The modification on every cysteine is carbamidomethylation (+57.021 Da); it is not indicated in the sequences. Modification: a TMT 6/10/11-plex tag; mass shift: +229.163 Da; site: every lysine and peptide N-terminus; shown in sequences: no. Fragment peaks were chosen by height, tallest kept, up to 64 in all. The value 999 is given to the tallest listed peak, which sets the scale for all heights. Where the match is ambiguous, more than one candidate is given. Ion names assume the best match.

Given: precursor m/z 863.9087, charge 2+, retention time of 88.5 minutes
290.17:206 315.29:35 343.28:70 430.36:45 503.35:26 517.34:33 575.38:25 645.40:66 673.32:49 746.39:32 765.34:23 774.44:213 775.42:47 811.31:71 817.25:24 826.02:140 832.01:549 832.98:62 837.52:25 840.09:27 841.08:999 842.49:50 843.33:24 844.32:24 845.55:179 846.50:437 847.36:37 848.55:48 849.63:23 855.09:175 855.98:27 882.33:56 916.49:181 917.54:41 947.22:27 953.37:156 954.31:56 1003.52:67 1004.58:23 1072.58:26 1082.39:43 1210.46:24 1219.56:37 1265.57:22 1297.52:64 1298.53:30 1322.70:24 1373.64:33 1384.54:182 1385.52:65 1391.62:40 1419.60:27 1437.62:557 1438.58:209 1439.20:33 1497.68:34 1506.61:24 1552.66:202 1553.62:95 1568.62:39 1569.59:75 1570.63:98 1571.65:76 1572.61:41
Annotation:
290.17: y2
315.29: a1
343.28: b1
430.36: b2
517.34: b3
645.40: b4
746.39: a5
774.44: b5
775.42: b5 13C
811.31: y7
845.55: b6
855.09: parent-H2O^2
882.33: y8
916.49: b7
917.54: b7 13C
953.37: y9
954.31: y9 13C
1003.52: b8
1004.58: b8 13C
1082.39: y10
1210.46: y11
1265.57: b10
1297.52: y12
1298.53: y12 13C
1322.70: b11
1384.54: y13
1385.52: y13 13C
1419.60: b12-H2O
1437.62: b12
1438.58: b12 13C
1552.66: b13
1553.62: b13 13C
Candidates:
#1 LSSQEAASS[+27.9949]FGDDR, favoured, 75%
#2 other, outside chance, 25%
Observed mass: 1725.803 Da

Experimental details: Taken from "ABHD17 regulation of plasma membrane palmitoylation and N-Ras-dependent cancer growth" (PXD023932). Sample from Homo sapiens. Sample details: strain: OCI-AML3; material: cells. The proteins had been digested by trypsin. MS2 fragmentation method: CID. Fragment m/z values are accurate only to about 0.5.